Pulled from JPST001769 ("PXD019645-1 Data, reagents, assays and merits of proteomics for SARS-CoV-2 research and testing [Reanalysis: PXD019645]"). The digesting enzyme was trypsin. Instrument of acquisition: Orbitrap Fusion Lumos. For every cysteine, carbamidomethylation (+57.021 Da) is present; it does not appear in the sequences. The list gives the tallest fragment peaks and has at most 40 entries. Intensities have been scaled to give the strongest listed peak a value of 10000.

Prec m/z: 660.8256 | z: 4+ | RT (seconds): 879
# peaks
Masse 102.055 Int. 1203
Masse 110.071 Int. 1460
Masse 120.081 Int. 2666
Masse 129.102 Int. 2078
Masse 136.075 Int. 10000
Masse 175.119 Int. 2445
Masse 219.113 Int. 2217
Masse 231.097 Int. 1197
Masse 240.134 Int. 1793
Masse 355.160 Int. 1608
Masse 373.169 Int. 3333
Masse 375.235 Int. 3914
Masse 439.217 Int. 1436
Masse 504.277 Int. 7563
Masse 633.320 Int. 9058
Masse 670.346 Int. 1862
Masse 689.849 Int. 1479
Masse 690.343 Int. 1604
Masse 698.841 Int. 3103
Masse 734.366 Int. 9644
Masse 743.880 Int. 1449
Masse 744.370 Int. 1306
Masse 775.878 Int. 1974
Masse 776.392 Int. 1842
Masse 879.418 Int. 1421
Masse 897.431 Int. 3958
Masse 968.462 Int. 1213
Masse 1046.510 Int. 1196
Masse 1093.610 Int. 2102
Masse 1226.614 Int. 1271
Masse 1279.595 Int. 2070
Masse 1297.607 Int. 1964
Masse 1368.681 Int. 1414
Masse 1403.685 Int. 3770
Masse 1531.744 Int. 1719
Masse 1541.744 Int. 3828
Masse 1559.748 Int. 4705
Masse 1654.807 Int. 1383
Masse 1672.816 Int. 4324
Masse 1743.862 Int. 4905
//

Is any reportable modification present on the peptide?
Modifications to report: none.

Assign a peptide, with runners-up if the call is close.
EKDPFEVDLSHVYLAYTEESLR
Estimated probability: 0.99
Alternative assignments: none

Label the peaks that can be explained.
102.06 is a1+, 110.07 is H immonium, 120.08 is F immonium, 136.08 is Y immonium, 175.12 is y1+, 231.10 is int TE, 240.13 is b2-H2O+, 355.16 is b3-H2O+, 373.17 is b3+, 375.24 is y3+, 504.28 is y4+, 633.32 is y5+, 698.84 is b12++, 734.37 is y6+, 775.88 is y13-NH3++, 879.42 is y7-H2O+, 897.43 is y7+, 968.46 is y8+, 1226.61 is y10-H2O+, 1279.60 is b11-H2O+, 1297.61 is b11+, 1531.74 is a13+, 1559.75 is b13+, 1654.81 is b14-H2O+, 1672.82 is b14+, 1743.86 is b15+

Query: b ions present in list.
b3, b11, b12, b13, b14 and b15.

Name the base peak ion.
The peak at m/z 136.075 is assigned to Y immonium, which represents the immonium ion of tyrosine.

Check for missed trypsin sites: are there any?
missed=1; after K2.